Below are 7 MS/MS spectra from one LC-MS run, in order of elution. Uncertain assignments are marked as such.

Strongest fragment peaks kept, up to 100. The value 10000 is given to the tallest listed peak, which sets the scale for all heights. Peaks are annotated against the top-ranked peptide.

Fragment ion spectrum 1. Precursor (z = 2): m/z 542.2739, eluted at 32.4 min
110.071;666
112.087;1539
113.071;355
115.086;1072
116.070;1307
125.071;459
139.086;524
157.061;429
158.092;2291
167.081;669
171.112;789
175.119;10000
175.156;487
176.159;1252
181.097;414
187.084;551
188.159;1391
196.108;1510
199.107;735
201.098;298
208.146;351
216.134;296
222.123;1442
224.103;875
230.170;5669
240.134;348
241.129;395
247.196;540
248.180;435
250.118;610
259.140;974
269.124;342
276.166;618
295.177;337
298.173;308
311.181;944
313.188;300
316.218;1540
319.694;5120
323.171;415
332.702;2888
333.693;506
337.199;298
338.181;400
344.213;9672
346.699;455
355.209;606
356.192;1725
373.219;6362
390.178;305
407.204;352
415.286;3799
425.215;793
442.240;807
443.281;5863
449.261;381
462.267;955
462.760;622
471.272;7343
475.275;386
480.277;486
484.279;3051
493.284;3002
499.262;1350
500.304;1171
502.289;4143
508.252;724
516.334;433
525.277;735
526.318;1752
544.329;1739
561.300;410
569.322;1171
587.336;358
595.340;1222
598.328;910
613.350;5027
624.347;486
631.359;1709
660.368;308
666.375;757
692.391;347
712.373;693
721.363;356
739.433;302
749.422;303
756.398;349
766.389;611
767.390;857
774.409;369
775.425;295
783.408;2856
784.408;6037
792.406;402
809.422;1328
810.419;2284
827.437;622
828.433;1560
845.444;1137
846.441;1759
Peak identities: 175.119 y(1) | 344.213 b(1) | 373.219 y(3) | 443.281 b(2) | 230.170 tag ion | 613.350 b(4)-H3PO4 | 415.286 a(2) | 493.284 p-H3PO4^2+ | 158.092 y(1)-NH3 | 526.318 b(3)-H2O | 544.329 b(3) | 356.192 y(3)-NH3 | 316.218 a(1) | 112.087 immonium R-NH3 | 259.140 y(2)-NH3 | 442.240 y(4)-H3PO4 | 276.166 y(2) | 355.209 y(3)-H2O | 516.334 a(3)
Call: [TMT6plex]-NVTS[Phospho]PTR - 0.99
Calculated monoisotopic mass: 1082.5324 Da
Organism: Homo sapiens

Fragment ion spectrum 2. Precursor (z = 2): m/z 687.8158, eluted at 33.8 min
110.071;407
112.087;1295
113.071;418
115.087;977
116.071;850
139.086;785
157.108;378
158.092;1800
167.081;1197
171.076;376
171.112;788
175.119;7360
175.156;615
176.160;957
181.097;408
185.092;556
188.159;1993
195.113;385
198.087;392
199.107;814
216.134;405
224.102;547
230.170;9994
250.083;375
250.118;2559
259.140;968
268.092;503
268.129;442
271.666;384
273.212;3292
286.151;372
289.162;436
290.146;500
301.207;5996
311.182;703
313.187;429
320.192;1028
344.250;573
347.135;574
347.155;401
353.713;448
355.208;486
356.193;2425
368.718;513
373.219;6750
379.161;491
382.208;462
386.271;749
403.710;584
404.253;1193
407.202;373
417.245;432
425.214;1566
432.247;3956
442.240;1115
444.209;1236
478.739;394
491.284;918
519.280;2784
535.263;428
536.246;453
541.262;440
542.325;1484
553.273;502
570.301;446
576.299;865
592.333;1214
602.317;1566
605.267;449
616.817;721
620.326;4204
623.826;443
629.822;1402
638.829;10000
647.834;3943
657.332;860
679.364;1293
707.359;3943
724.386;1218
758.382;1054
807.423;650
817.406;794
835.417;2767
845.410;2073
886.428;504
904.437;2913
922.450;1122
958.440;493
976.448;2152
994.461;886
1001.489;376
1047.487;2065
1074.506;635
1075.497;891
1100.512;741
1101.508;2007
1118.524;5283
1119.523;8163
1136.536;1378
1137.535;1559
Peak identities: 638.829 p-H3PO4^2+ | 230.170 tag ion | 175.119 y(1) | 373.219 y(3) | 301.207 b(1) | 620.326 b(4) | 432.247 b(2) | 707.359 b(5) | 273.212 a(1) | 904.437 b(7)-H3PO4 | 519.280 b(3) | 835.417 b(6) | 356.193 y(3)-NH3 | 976.448 y(9)-H3PO4 | 845.410 y(8)-H3PO4 | 158.092 y(1)-NH3 | 602.317 b(4)-H2O | 112.087 immonium R-NH3 | 679.364 a(5) | 592.333 a(4) | 404.253 a(2) | 442.240 y(4)-H3PO4 | 758.382 y(7)-H3PO4 | 259.140 y(2)-NH3 | 491.284 a(3) | 657.332 y(6)-H3PO4 | 199.107 PT internal | 817.406 b(6)-H2O | 171.112 PT-CO internal | 807.423 a(6) | 355.208 y(3)-H2O | 570.301 y(5)-H3PO4 | 181.097 PT-H2O internal | 157.108 y(1)-H2O | 1001.489 b(8)-H3PO4
Call: [TMT6plex]-AMSTSQS[Phospho]PTR - 0.99
Calculated monoisotopic mass: 1373.6213 Da
Organism: Homo sapiens

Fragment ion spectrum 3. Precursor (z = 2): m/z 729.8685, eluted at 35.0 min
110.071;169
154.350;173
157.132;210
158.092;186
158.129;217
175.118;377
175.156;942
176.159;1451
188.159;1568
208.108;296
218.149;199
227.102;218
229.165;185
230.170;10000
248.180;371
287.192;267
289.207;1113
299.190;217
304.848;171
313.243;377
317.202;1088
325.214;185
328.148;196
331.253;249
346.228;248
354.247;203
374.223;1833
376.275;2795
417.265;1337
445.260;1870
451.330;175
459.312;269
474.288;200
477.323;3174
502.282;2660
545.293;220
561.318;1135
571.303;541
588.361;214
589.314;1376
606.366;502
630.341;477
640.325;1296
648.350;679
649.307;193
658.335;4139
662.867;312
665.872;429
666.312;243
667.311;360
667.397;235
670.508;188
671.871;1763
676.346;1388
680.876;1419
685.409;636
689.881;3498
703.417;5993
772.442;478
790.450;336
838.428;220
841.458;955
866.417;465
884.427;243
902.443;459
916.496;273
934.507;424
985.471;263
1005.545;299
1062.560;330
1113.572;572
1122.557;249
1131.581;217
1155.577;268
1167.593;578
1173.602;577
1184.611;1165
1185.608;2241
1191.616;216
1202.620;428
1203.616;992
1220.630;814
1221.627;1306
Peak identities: 230.170 tag ion | 703.417 y(4) | 658.335 b(6)-H3PO4 | 477.323 y(2) | 376.275 y(1) | 502.282 b(4) | 445.260 b(3) | 374.223 b(2) | 680.876 p-H3PO4^2+ | 589.314 b(5) | 417.265 a(3) | 561.318 a(5) | 289.207 a(1) | 317.202 b(1) | 685.409 y(4)-H2O | 571.303 b(5)-H2O | 606.366 y(3) | 772.442 y(5)-H3PO4 | 916.496 y(7)-H3PO4 | 459.312 y(2)-H2O | 985.471 b(9)-H3PO4 | 346.228 a(2) | 884.427 b(8)-H3PO4 | 227.102 PE internal | 474.288 a(4) | 328.148 PET internal
Call: [TMT6plex]-SGAGSS[Phospho]PETK[TMT6plex] - 0.95
Calculated monoisotopic mass: 1457.7169 Da
Organism: Homo sapiens

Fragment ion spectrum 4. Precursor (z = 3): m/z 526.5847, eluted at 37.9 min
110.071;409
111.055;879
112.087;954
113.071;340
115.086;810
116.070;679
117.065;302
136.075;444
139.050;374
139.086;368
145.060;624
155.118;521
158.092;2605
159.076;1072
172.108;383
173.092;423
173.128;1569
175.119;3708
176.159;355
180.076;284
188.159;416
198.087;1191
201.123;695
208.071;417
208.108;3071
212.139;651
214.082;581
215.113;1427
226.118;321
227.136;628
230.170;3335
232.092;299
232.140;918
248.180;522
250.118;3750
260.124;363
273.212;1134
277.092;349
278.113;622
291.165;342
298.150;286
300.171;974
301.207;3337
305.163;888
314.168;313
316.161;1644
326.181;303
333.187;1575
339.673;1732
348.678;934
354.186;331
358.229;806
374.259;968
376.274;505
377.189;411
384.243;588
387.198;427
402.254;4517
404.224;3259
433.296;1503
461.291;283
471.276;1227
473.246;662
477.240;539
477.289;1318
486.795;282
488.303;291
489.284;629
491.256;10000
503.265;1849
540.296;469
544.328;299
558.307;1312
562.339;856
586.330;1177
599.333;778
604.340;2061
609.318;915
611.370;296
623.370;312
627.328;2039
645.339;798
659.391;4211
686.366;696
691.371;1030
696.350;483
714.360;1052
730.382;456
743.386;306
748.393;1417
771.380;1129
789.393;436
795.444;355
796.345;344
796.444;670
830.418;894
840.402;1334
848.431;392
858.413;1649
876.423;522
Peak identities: 491.256 y(5) | 402.254 b(2) | 175.119 y(1) | 301.207 b(1) | 230.170 tag ion | 404.224 y(4) | 158.092 y(1)-NH3 | 604.340 y(6) | 316.161 y(3)-NH3 | 333.187 y(3) | 173.128 SL-CO internal | 215.113 y(2)-NH3 | 748.393 y(8) | 558.307 b(4)-H3PO4 | 471.276 b(3)-H2O | 586.330 y(6)-H2O | 273.212 a(1) | 159.076 SA internal | 691.371 y(7) | 374.259 a(2) | 112.087 immonium R-NH3 | 232.140 y(2) | 645.339 b(5)-H3PO4 | 201.123 SL internal | 473.246 y(5)-H2O | 489.284 b(3) | 145.060 SG internal | 384.243 b(2)-H2O | 214.082 SSG-H2O internal | 876.423 b(8)-H3PO4 | 730.382 y(8)-H2O | 789.393 b(7)-H3PO4 | 387.198 y(4)-NH3 | 173.092 AT internal | 260.124 SAT internal | 117.065 SG-CO internal | 232.092 SSG internal | 461.291 a(3)
Call: [TMT6plex]-ATSS[Phospho]SSGSLSATGR - 0.40 / [TMT6plex]-ATSSSS[Phospho]GSLSATGR - 0.25 / [TMT6plex]-ATSSS[Phospho]SGSLSATGR - 0.25
The site of the modification is ambiguous.
Organism: Homo sapiens

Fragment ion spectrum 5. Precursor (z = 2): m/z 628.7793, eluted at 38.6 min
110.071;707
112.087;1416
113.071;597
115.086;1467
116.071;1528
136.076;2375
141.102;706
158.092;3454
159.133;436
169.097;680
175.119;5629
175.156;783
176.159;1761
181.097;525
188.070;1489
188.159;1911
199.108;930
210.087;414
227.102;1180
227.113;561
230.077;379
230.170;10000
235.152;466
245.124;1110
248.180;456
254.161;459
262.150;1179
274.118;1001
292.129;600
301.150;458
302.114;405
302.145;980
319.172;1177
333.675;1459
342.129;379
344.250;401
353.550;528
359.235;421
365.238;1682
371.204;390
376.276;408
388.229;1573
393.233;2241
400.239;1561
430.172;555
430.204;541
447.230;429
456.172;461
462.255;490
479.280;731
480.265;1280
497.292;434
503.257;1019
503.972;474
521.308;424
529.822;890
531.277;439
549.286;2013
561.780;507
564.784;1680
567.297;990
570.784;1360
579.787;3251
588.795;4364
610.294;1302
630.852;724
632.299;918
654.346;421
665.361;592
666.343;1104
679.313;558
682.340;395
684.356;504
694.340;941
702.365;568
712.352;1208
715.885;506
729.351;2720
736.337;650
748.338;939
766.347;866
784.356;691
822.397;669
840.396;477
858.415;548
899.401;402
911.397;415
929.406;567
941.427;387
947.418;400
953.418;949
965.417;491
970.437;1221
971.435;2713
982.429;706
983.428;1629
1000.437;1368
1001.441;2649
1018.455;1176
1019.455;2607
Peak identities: 230.170 tag ion | 175.119 y(1) | 158.092 y(1)-NH3 | 579.787 p-H3PO4^2+ | 136.076 immonium Y | 393.233 b(1) | 549.286 b(3)-H3PO4 | 365.238 a(1) | 112.087 immonium R-NH3 | 610.294 y(5) | 480.265 b(2) | 712.352 b(4)-H3PO4 | 262.150 y(2) | 319.172 y(3) | 245.124 y(2)-NH3 | 302.145 y(3)-NH3 | 766.347 y(7)-H3PO4 | 679.313 y(6)-H3PO4 | 430.204 y(4)-NH3 | 462.255 b(2)-H2O | 447.230 y(4)
Call: [TMT6plex]-YSS[Phospho]YQGSR - 0.98
Calculated monoisotopic mass: 1255.5437 Da
Organism: Homo sapiens

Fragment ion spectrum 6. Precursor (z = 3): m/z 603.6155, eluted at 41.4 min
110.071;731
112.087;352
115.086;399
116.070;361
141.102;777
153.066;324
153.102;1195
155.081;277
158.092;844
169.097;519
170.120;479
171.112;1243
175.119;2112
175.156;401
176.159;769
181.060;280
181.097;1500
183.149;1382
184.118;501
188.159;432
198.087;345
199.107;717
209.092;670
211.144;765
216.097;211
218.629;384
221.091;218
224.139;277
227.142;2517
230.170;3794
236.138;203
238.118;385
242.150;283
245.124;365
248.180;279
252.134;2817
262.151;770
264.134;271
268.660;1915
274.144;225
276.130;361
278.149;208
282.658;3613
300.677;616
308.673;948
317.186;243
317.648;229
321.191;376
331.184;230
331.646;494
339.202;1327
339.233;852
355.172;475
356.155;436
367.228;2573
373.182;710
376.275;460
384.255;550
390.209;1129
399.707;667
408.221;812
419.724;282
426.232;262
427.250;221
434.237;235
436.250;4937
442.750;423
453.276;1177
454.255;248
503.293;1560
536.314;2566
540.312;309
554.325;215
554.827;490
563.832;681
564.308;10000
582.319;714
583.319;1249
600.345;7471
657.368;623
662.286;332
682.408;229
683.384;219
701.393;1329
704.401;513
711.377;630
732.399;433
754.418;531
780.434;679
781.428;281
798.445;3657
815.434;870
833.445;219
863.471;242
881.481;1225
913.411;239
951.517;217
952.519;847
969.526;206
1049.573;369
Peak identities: 564.308 b(3)-H3PO4 | 600.345 y(5) | 436.250 b(2)-H3PO4 | 230.170 tag ion | 798.445 y(7) | 282.658 b(3)-H3PO4^2+ | 367.228 b(1) | 175.119 y(1) | 503.293 y(4) | 181.097 PT-H2O internal | 183.149 PL-CO internal | 701.393 y(6) | 339.202 PLQ internal | 583.319 y(5)-NH3 | 171.112 PT-CO internal | 881.481 y(8)-H3PO4 | 390.209 y(3) | 339.233 a(1) | 952.519 y(9)-H3PO4 | 158.092 y(1)-NH3 | 141.102 PA-CO internal | 262.151 y(2) | 211.144 PL internal | 110.071 immonium H | 199.107 PT internal | 373.182 y(3)-NH3 | 780.434 y(7)-H2O | 300.677 y(5)^2+ | 169.097 PA internal | 184.118 b(1)^2+ | 331.646 b(3)^2+ | 732.399 b(5)-H3PO4 | 218.629 b(2)-H3PO4^2+ | 1049.573 y(10)-H3PO4 | 245.124 y(2)-NH3 | 112.087 immonium R-NH3 | 198.087 QS-H2O internal | 662.286 b(3) | 242.150 LQ internal | 426.232 PLQS internal | 913.411 b(6)-H3PO4 | 331.184 b(4)-H3PO4^2+ | 683.384 y(6)-H2O | 216.097 QS internal
Call: [TMT6plex]-HS[Phospho]QPAT[Phospho]PTPLQSR - 0.99
Calculated monoisotopic mass: 1807.8222 Da
Organism: Homo sapiens

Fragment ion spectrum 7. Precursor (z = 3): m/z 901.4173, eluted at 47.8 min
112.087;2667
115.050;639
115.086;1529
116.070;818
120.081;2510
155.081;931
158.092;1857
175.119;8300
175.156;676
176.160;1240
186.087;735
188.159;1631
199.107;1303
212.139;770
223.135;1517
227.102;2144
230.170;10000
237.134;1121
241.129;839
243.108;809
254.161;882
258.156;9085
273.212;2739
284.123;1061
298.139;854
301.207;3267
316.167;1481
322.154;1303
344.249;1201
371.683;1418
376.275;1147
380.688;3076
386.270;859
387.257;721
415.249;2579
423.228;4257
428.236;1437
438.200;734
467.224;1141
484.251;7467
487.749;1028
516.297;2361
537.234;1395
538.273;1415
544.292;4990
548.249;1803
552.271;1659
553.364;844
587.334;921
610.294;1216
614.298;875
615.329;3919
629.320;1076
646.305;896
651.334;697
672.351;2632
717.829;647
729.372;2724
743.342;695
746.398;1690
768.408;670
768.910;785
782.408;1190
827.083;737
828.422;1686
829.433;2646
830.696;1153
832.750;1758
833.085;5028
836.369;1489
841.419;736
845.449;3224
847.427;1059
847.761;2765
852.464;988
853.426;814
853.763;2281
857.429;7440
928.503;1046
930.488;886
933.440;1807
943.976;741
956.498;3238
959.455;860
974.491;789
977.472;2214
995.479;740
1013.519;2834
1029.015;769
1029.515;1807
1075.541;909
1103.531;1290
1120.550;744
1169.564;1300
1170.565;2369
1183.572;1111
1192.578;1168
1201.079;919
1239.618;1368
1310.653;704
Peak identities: 230.170 tag ion | 258.156 y(2)-CH4SO | 175.119 y(1) | 484.251 y(4)-CH4SO | 857.429 b(7) | 544.292 b(3) | 615.329 b(4) | 301.207 b(1) | 956.498 b(8) | 1013.519 b(9) | 273.212 a(1) | 729.372 b(6) | 112.087 immonium R-NH3 | 829.433 a(7) | 672.351 b(5) | 415.249 b(2) | 516.297 a(3) | 158.092 y(1)-NH3 | 1029.515 b(19)-H3PO4^2+ iso1 | 548.249 y(4) | 836.369 y(14)-H2O^2+ | 1239.618 b(11) | 322.154 y(2) | 782.408 b(14)^2+ | 284.123 GPE internal | 928.503 a(8) | 587.334 a(4) | 298.139 PEA internal | 243.108 GGQ internal | 1029.015 b(19)-H3PO4^2+ | 943.976 b(17)^2+ | 995.479 y(19)-H3PO4^2+ | 186.087 AGG internal | 387.257 a(2) | 1310.653 b(12)
Call: [TMT6plex]-ANEAGGQVGPEAPRPPETS[Phospho]PEM[Oxidation]R - 0.85 / [TMT6plex]-ANEAGGQVGPEAPRPPET[Phospho]SPEM[Oxidation]R - 0.10
The site of the modification is ambiguous.
Calculated monoisotopic mass: 2701.2370 Da
Organism: Homo sapiens

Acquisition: Sample organism: Homo sapiens. Proteolysis was carried out with trypsin. What were the spectra measured on? Q Exactive.